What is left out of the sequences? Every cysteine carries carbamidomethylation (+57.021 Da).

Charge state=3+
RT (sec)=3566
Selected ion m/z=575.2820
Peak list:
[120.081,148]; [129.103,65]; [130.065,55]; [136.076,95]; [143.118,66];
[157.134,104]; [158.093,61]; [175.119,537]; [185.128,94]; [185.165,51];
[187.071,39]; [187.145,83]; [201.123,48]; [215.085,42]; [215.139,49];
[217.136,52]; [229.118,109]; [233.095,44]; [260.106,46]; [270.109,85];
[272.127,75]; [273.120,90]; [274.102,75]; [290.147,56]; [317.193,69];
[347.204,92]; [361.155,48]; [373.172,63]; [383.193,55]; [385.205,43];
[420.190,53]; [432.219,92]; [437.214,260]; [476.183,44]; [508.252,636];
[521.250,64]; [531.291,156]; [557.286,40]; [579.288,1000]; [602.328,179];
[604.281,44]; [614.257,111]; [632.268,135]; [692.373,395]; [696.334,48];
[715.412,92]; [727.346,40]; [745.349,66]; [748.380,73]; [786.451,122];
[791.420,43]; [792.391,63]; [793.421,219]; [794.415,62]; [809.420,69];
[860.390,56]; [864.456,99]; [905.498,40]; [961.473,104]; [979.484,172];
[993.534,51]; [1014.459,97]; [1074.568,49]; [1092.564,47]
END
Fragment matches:
ion	m/z
immonium F	120.081
int(LA-CO)	157.134
y1-NH3	158.093
y1	175.119
int(LA)	185.128
int(DA)	187.071
int(TL-CO)	187.145
int(ID-CO)	201.123
int(MT-H2O)	215.085
int(TL)	215.139
int(ID)	229.118
int(MT)	233.095
b3	260.106
int(DGV)	272.127
y2-NH3	273.120
int(TDG)	274.102
y2	290.147
b4	361.155
int(TDGV)	373.172
int(DGVI)	385.205
y3-NH3	420.190
y3	437.214
b5	476.183
y4	508.252
y5	579.288
b7-H2O	614.257
b7	632.268
y6	692.373
b8-H2O	727.346
b8	745.349
y7	793.421
b9	860.390
y8	864.456
y9-H2O	961.473
y9	979.484
b11-H2O	1014.459
y10-H2O	1074.568
y10	1092.564
Matches: {"AGMTDGVIDATLAAFDR": "almost certain"}
Modified residues: none | Chemical formula: C73H118N20O26S | Precursor mass error: -0.3 ppm | Share of listed intensity explained: 74% | Protein match: Purine nucleoside phosphorylase (FRAAL2201, Q0RNN6) | Residues: 109-125 | Measured neutral mass: 1722.824 Da

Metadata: Taxonomy: Frankia alni ACN14a. Sample details: strain: ACN14a. Cleavage enzyme: trypsin. The mass spectrometer was Q Exactive.